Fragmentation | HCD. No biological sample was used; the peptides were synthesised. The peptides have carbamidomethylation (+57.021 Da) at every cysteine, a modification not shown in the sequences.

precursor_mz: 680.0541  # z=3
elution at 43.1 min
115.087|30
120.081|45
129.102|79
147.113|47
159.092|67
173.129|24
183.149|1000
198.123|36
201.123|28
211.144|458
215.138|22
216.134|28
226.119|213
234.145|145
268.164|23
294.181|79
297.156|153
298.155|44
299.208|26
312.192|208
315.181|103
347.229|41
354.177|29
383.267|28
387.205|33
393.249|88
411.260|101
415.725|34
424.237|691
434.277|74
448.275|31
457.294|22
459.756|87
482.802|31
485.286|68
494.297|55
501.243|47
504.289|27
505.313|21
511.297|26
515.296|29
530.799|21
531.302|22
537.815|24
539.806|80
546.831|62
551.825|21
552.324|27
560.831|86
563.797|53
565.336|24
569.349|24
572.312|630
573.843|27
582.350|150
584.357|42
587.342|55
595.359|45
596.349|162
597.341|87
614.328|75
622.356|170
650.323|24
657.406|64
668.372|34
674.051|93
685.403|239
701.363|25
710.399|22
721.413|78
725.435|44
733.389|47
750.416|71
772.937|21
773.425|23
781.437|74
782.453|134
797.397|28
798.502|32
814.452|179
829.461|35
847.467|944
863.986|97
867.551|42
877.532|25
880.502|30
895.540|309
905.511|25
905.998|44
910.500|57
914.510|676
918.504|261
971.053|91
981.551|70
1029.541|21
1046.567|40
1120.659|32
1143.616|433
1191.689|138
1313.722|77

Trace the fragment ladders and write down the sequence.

The 3+ precursor ion, m/z 680.0541, has neutral mass 2037.140 Da.

The y ladder begins at 19.018 (water plus a proton) and is read from the C-terminus:
y1 147.113: +128.095 = K
y2 234.145: +87.032 = S
y3 347.229: +113.084 = L/I
y4 494.297: +147.068 = F
y5 565.336: +71.039 = A
y6 622.356: +57.020 = G
y7 750.416: +128.060 = Q
y8 847.467: +97.051 = P
y9 918.504: +71.037 = A
y10 1046.567: +128.063 = Q
y11 1143.616: +97.049 = P
y13 1313.722: +170.106 = a gap that could be A + V, or G + L/I
What remains between the final y ion and the whole peptide (MH+)? 724.43 = an unassigned stretch

Here is the b series, read from the N-terminus and starting from a proton (1.007):
b2 211.144: +210.137 = a gap that could be L/I + P
b3 312.192: +101.048 = T
b4 411.260: +99.068 = V
b5 597.341: +186.081 = W
b6 725.435: +128.094 = K
b7 782.453: +57.018 = G
b8 895.540: +113.087 = L/I
b10 1120.659: +225.119 = a gap that could be P + Q
b11 1191.689: +71.030 = A

Combined: <210.137>TVWKGLPQAPQGAFLSK. These steps give only the mass of each gap. Each L may be isoleucine.

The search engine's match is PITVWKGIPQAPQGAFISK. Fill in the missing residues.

210.137: PI, 210.137 by calculation
Total: 2037.141 Da calculated, 2037.140 Da from the precursor.

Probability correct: 0.99
Annotation: y1 (147.11), y2 (234.15), y3 (347.23), y4 (494.30), y5 (565.34), y6 (622.36), y7 (750.42), y8 (847.47), y8^2 (424.24), y9 (918.50), y9^2 (459.76), y10 (1046.57), y11 (1143.62), y11^2 (572.31), y13 (1313.72), y14^2 (721.41), y15^2 (814.45), y16^2 (863.99), y17^2 (914.51), y18^2 (971.05), b2 (211.14), b3 (312.19), b4 (411.26), b5 (597.34), b6 (725.44), b7 (782.45), b8 (895.54), b8^2 (448.28), b10 (1120.66), b10^2 (560.83), b11 (1191.69), b11^2 (596.35), b15^2 (772.94), y1-H2O (129.10), y2-H2O (216.13), y7-NH3 (733.39), y8-H2O (829.46), y8-NH3^2 (415.73), y10-NH3 (1029.54), y11-NH3^2 (563.80), y17-H2O^2 (905.51), y17-NH3^2 (906.00), b3-H2O (294.18), b4-H2O (393.25), b8-H2O (877.53), b10-H2O^2 (551.83), b11-H2O^2 (587.34), a2 (183.15), a4 (383.27), a5 (569.35), a8 (867.55), parent-H2O^3 (674.05), internal-TV-CO (173.13), internal-PQ-CO (198.12), internal-TV (201.12), internal-IT (215.14), internal-PQ (226.12), internal-GIP (268.16), internal-PQA (297.16), internal-KGI (299.21), internal-WK (315.18), internal-APQG (354.18), internal-TVW (387.21), internal-WKGI (485.29), internal-PQGAF (501.24), internal-TVWK (515.30), internal-PQGAFI (614.33), Imm-F (120.08), Imm-W (159.09), b10-H2O^2 M+1 (552.32)